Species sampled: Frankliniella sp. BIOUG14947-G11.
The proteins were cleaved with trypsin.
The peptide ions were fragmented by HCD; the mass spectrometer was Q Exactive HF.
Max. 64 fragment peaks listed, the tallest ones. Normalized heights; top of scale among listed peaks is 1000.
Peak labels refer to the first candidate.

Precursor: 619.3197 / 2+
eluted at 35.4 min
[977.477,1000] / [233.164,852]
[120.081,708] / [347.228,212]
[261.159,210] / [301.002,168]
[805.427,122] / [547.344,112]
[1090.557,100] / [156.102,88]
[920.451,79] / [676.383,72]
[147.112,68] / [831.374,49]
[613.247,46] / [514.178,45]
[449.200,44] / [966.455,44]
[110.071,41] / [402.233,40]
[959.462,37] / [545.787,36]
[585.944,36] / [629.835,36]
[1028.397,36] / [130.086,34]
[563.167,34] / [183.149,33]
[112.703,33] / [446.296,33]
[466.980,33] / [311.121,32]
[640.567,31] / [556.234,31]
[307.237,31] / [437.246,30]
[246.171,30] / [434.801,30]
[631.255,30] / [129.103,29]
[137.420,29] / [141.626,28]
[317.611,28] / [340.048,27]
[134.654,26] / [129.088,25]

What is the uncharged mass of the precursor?
That works out to 1236.625 Da: (m/z − 1.00728) × 2.

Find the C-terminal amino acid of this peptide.
Lysine, symbol K.

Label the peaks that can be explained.
147.112 → y1
347.228 → y2
446.296 → y3
547.344 → y4
676.383 → y5
805.427 → y6
920.451 → y7
977.477 → y8
1090.557 → y9
545.787 → y9++
261.159 → b2
129.103 → y1-H2O
130.086 → y1-NH3
959.462 → y8-H2O
233.164 → a2
120.081 → F immonium

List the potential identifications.
1. FLGDEETVK(lac)K (probable)

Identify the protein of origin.
Phosphoglycerate mutase (LOC113215315, A0A6J1TG39, Frankliniella occidentalis), residues 233 to 242; number of other genes with the same peptide: 1.

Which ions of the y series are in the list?
y1, y2, y3, y4, y5, y6, y7, y8 and y9.

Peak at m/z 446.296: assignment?
It is y3 at m/z 446.296: the last 3 residues (VKK), charge 1+.